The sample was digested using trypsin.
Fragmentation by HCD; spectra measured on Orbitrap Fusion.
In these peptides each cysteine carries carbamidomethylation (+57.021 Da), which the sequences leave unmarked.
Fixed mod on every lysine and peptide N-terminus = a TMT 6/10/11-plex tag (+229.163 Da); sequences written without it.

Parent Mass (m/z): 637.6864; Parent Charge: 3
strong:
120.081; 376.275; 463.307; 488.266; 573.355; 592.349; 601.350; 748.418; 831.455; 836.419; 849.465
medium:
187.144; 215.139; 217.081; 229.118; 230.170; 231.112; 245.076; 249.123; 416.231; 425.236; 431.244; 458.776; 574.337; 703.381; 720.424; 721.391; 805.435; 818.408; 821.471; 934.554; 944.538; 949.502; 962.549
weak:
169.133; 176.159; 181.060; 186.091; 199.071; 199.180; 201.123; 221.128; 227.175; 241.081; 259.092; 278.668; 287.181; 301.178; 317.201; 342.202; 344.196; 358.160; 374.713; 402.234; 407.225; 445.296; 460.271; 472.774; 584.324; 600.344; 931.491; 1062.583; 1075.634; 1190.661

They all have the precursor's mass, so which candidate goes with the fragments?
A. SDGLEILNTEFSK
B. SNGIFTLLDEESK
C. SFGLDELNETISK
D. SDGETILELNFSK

B, which is SNGIFTLLDEESK.

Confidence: 0.99
Assignments:
376.275	y1
463.307	y2
592.349	y3
721.391	y4
836.419	y5
949.502	y6
1062.583	y7
317.201	b1
431.244	b2
488.266	b3
601.350	b4
748.418	b5
849.465	b6
962.549	b7
1075.634	b8
1190.661	b9
445.296	y2-H2O
574.337	y3-H2O
703.381	y4-H2O
818.408	y5-H2O
931.491	y6-H2O
584.324	b4-NH3
831.455	b6-H2O
944.538	b7-H2O
460.271	a3
573.355	a4
720.424	a5
821.471	a6
934.554	a7
187.144	internal TL-CO
199.071	internal ES-H2O
199.180	internal LL-CO
201.123	internal LD-CO
215.139	internal TL
217.081	internal ES
221.128	internal FT-CO
227.175	internal LL
229.118	internal LD
231.112	internal FT-H2O
241.081	internal EE-H2O
245.076	internal DE
249.123	internal FT
259.092	internal EE
342.202	internal LLD
358.160	internal LDE
120.081	immonium F
230.170	cleaved tag